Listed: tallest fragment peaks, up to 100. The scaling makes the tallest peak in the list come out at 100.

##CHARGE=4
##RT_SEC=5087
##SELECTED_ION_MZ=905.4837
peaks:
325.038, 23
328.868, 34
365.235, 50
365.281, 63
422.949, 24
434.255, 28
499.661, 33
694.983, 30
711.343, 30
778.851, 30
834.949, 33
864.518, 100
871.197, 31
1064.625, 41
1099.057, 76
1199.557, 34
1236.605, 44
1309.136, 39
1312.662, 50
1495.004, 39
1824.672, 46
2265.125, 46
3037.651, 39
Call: DLVNHPNFDAIIAAGTRYEVLSSASIGYISLLAK - 60%
Peak labels:
y(8)	864.518
y(10)	1064.625
b(20)^2	1099.057
b(11)	1236.605
b(25)-H2O^2	1312.662

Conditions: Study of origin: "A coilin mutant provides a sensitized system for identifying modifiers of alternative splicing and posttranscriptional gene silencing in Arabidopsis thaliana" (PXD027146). Derived from Arabidopsis thaliana. The sample: strain: Col-0; material: seedlings; time: 2 weeks old. Digest: trypsin. The spectra come from Q Exactive, and fragmentation was by HCD.